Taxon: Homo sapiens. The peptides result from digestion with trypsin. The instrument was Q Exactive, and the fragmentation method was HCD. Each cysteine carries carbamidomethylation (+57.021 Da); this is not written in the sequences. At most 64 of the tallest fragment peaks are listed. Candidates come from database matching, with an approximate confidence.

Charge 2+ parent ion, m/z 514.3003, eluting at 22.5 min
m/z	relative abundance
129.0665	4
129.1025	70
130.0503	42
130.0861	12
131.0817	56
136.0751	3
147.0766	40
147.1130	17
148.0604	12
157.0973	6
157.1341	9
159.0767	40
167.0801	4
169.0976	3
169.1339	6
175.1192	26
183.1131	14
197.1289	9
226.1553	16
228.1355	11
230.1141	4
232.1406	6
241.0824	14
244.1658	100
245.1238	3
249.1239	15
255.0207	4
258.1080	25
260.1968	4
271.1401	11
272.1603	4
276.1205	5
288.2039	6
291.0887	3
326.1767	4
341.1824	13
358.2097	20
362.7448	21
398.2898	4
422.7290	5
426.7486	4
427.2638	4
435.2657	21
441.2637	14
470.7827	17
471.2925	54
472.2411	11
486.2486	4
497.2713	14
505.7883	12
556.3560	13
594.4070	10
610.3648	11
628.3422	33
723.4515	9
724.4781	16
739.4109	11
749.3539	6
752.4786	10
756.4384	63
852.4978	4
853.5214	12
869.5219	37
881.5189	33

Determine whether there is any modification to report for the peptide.
None to report.

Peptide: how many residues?
The peptide is 9 residues long.

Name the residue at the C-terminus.
Glutamine, symbol Q.

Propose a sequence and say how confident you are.
SALKRPVEQ 99%

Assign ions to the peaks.
* 244.17 = a(3)
* 756.44 = y(6)
* 131.08 = a(2)
* 130.05 = y(1)-NH3
* 147.08 = y(1)
* 159.08 = b(2)
* 869.52 = y(7)
* 628.34 = y(5)
* 881.52 = b(8)
* 258.11 = y(2)-H2O
* 435.27 = y(7) 2+
* 470.78 = y(8) 2+
* 441.26 = b(8) 2+
* 556.36 = b(5)
* 853.52 = a(8)
* 505.79 = precursor-NH3 2+
* 472.24 = y(4)
* 739.41 = y(6)-NH3
* 752.48 = b(7)
* 197.13 = internal PV
* 169.13 = internal PV-CO
* 276.12 = y(2)
* 272.16 = b(3)
* 426.75 = y(7)-NH3 2+
* 129.07 = y(1)-H2O
* 852.50 = y(7)-NH3
* 398.29 = internal LKR

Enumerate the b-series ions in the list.
b2, b3, b5, b7 and b8.